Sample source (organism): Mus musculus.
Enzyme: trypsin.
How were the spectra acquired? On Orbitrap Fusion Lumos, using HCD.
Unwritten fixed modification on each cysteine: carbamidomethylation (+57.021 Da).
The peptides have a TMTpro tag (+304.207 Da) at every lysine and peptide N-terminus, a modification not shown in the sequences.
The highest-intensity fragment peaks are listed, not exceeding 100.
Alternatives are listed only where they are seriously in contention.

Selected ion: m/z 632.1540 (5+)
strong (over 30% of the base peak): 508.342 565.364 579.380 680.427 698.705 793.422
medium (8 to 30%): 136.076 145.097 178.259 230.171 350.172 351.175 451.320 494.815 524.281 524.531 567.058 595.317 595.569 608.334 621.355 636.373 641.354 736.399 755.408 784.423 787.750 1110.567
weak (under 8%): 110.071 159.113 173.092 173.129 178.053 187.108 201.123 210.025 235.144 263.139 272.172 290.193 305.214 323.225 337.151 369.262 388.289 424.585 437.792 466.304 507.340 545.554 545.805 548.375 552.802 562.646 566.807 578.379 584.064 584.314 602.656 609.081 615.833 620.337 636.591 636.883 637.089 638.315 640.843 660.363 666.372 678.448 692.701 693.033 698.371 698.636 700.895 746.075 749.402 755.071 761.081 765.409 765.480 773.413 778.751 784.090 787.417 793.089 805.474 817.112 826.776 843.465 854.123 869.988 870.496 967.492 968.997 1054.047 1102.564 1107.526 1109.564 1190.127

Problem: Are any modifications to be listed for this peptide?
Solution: No, none to report.

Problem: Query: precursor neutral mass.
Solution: Neutral mass: 3155.734 Da; formula: (m/z − 1.00728) × 5.

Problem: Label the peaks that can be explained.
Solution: 451.320 y1 +K, 508.342 y2 +G, 579.380 y3 +A, 290.193 y3^2, 680.427 y4 +T, 369.262 b1^2 +K, 437.792 b2^2 +H, 466.304 b3^2 +G, 494.815 b4^2 +G, 636.373 b7^2 +PAD, 424.585 b7^3, 700.895 b8^2 +E, 765.409 b9^2 +E, 843.465 b10^2 +R, 562.646 b10^3, 608.334 b11^3 +H, 641.354 b12^3 +V, 660.363 b13^3 +G, 698.705 b14^3 +D, 755.408 b16^3 +LG, 793.422 b17^3 +N, 869.988 y14-18^2, 145.097 int(TA-28), 173.092 int(TA), 173.129 int(VT-28), 201.123 int(VT), 110.071 imm(H), 305.214 cleaved tag, 870.496 y14-18^2 13C

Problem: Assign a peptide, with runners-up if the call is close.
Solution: KHGGPADEERHVGDLGNVTAGK
Assignment confidence: 0.99

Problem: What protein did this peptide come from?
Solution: Superoxide dismutase [Cu-Zn] (Sod1, P08228), residues 71 to 92.

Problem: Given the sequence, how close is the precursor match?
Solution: The theoretical value, m/z 632.1524, yields a relative error of +2.5 ppm.

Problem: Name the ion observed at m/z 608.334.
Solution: m/z 608.334 = b11^3; the first 11 residues (KHGGPADEERH), charge 3+.